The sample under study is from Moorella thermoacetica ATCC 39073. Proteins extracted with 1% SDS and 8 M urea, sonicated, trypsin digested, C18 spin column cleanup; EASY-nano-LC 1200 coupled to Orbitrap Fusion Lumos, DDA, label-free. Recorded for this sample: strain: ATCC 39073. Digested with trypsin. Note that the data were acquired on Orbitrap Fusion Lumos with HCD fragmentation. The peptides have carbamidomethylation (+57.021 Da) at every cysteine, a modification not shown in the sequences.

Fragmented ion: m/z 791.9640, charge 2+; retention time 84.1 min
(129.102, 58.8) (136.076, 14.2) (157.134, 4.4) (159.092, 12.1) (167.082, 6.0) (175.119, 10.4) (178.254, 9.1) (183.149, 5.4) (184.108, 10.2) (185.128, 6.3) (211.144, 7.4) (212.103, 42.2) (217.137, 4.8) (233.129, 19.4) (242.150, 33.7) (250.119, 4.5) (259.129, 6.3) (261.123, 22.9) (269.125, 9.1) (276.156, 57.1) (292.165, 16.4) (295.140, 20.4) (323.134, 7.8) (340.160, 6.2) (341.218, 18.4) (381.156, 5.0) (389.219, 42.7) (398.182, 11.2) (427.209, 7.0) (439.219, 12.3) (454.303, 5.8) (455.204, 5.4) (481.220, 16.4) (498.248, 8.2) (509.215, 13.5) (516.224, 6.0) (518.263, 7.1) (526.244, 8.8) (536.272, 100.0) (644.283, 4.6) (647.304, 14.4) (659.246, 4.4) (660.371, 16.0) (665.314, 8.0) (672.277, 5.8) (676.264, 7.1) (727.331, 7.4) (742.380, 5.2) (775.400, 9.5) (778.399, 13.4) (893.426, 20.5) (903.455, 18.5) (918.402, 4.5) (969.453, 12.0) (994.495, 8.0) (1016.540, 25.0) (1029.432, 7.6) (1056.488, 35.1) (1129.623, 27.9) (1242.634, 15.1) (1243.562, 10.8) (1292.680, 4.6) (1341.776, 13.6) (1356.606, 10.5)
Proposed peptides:
1. LQVILLQDGEVVTR (0.65)
2. LQVLLLQDGEVVTR (0.35)
Precursor neutral mass: 1581.913 Da
Assigned peaks, assuming the first: 242.15 is b2, 1129.62 is y10, 1016.54 is y9, 903.46 is y8, 341.22 is b3, 660.37 is y6, 1341.78 is y12, 175.12 is y1, 775.40 is y7, 454.30 is b4
Likely co-fragmented peptide: AGPNWYDLEPYKE [z=2] - 276.16 is y2, 340.16 is b4, 439.22 is y3, 526.24 is b5, 536.27 is y4, 665.31 is y5, 778.40 is y6, 893.43 is y7, 1056.49 is y8, 1356.61 is y10